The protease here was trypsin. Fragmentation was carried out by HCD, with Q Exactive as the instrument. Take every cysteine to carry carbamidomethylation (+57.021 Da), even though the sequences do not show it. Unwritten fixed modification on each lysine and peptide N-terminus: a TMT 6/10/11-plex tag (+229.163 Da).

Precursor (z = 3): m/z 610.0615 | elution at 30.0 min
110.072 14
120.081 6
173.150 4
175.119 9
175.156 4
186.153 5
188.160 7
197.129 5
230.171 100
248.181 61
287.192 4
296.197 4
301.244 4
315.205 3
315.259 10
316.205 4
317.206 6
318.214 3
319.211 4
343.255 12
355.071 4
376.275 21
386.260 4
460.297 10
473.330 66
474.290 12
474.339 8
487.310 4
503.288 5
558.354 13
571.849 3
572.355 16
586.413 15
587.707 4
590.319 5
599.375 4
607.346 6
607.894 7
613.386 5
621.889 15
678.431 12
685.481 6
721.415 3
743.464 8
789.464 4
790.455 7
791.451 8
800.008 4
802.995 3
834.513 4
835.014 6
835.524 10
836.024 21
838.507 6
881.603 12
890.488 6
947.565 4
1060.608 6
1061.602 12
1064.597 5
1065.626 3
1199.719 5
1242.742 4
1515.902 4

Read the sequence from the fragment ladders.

The precursor has m/z 610.0615 and charge 3+, which gives a neutral mass of 1827.163 Da.

y-ion ladder, read starting at the C-terminus, from H2O plus a proton (19.018):
y1 376.275: +357.257 = K(+229.16)
y2 473.330: +97.055 = P
y3 586.413: +113.083 = L/I
y4 685.481: +99.068 = V
y6 881.603: +196.122 = a gap (could be P + V, in either order)
Step from the final y ion to the whole peptide (MH+): 946.57 = residues not identified by this step

Take a proton (1.007) as the start and read the b series from the N-terminus:
b1 343.255: +342.248 = L/I with the terminal +229.16
b2 503.288: +160.033 = C(+57.02)
b3 590.319: +87.031 = S
b4 947.565: +357.246 = K(+229.16)

These steps get as far as LCSK[196.122 Da]VLPK, leaving the gaps open. L = Leu or Ile.

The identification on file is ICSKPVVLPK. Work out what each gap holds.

196.122 Da is PV, whose residues add up to 196.121.
Calculated mass 1827.162 Da; observed 1827.163 Da.

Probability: 99%
Fragment assignments: whole tag at 230.171, int PVV at 296.197, a1 at 315.259, b1 at 343.255, y1 at 376.275, y2 at 473.330, b4^2+ at 474.290, b2 at 503.288, b6^2+ at 572.355, y3 at 586.413, b3 at 590.319, b7^2+ at 621.889, b8^2+ at 678.431, y4 at 685.481, y9^2+ at 743.464, y6 at 881.603, b4 at 947.565